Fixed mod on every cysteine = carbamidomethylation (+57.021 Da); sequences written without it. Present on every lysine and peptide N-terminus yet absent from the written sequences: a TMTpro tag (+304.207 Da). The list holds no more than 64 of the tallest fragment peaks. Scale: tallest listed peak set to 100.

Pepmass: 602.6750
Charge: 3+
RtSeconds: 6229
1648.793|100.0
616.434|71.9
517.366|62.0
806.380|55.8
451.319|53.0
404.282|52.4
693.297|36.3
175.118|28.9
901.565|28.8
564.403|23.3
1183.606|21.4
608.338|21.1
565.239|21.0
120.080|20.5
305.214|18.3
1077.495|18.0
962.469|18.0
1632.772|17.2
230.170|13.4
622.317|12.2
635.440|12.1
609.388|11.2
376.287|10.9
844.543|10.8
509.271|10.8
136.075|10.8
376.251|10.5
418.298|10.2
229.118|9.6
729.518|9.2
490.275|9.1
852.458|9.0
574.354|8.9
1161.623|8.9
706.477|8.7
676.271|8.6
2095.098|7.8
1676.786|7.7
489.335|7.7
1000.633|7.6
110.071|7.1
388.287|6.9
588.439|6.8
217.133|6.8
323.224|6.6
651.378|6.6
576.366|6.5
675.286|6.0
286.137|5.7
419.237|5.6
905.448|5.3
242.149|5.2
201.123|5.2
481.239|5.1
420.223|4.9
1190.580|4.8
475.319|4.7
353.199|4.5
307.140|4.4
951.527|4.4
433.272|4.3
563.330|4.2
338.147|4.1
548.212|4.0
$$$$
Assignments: 175.118 [y1+]; 565.239 [y4+]; 693.297 [y5+]; 806.380 [y6+]; 905.448 [y7+]; 962.469 [y8+]; 1077.495 [y9+]; 1190.580 [y10+]; 404.282 [b1+]; 517.366 [b2+]; 616.434 [b3+]; 729.518 [b4+]; 844.543 [b5+]; 901.565 [b6+]; 1000.633 [b7+]; 548.212 [y4-NH3+]; 675.286 [y5-H2O+]; 676.271 [y5-NH3+]; 338.147 [y5-H2O++]; 376.287 [a1+]; 588.439 [a3+]; 201.123 [internal LD-CO]; 229.118 [internal LD]; 242.149 [internal IQ]; 286.137 [internal LDG]; 305.214 [intact tag]
Likeliest peptide: VLVLDGVIQCTER
Chance of being right: 99%
Formula: C72[13C]7H137N19[15N]2O24S
Precursor mass error: -0.5 ppm
Matched intensity: 51%
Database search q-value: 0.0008
From protein: Spermidine synthase (Srm, Q64674)
Organism: Mus musculus
Measured neutral mass: 1805.003 Da
Cleavage: one end was not made by the enzyme

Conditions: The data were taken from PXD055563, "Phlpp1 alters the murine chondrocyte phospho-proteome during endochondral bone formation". The sample originates from Mus musculus. Digestion of the proteins employed trypsin. Spectrometer: Orbitrap Fusion Lumos.